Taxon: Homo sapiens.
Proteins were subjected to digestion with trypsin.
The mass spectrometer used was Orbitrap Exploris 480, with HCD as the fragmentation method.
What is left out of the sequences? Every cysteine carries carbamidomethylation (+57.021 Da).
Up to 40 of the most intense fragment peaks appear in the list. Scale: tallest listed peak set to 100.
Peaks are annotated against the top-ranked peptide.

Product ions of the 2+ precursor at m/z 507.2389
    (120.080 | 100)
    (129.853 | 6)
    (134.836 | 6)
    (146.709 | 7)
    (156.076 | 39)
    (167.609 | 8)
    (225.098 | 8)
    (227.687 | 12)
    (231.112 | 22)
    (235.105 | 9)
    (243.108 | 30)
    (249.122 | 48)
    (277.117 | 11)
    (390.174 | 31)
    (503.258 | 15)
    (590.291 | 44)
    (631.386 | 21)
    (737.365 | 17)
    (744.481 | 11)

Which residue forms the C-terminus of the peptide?
H, histidine.

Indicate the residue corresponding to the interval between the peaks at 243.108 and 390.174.
Difference 147.066, in line with phenylalanine (F) (residue mass 147.068).

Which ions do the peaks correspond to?
120.080 [Imm-F], 249.122 [a2], 590.291 [y5], 156.076 [y1], 390.174 [y3], 243.108 [y2], 737.365 [y6], 503.258 [y4], 277.117 [b2], 235.105 [internal-FS], 225.098 [y2-18]

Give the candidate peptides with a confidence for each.
#1 EFFSLFSH 99%

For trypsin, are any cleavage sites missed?
Missed cleavages: none.

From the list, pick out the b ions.
b2.